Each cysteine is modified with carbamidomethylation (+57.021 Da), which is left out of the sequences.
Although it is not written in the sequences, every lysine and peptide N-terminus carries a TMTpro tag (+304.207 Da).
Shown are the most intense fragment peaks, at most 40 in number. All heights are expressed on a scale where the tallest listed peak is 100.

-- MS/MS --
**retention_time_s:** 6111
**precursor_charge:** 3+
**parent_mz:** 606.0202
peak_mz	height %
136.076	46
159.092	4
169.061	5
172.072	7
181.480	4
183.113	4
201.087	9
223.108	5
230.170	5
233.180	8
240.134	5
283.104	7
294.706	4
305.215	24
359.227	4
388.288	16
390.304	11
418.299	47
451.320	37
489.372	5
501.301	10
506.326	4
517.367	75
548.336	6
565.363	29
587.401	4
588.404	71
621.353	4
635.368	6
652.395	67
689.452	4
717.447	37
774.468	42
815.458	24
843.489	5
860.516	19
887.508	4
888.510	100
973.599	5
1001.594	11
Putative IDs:
1. LVAEGNLYSNK | almost certain, 99%
Modified residues: only the fixed ones | Calculated monoisotopic mass: 1815.0387 Da | Species: Mus musculus | Residues the ladder does not order: none
Identified fragments:
136.08  immonium Y
172.07  internal GN
201.09  internal AE
305.22  whole tag
390.30  a(1)
418.30  b(1)
451.32  y(1)
489.37  a(2)
517.37  b(2)
548.34  y(2)-NH3
565.36  y(2)
588.40  b(3)
635.37  y(3)-NH3
652.40  y(3)
689.45  a(4)
717.45  b(4)
774.47  b(5)
815.46  y(4)
860.52  a(6)
888.51  b(6)
973.60  a(7)
1001.59  b(7)

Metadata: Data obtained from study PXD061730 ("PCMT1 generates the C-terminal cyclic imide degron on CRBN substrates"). The study covers Homo sapiens and Mus musculus. Experimental condition: run type: fraction series; material: hippocampus; tmt channels: wild type and Crbn knockout mice (4 each); fraction: 14. Proteins were digested with trypsin. For these measurements the instrument was Orbitrap Eclipse and fragmentation was done by HCD.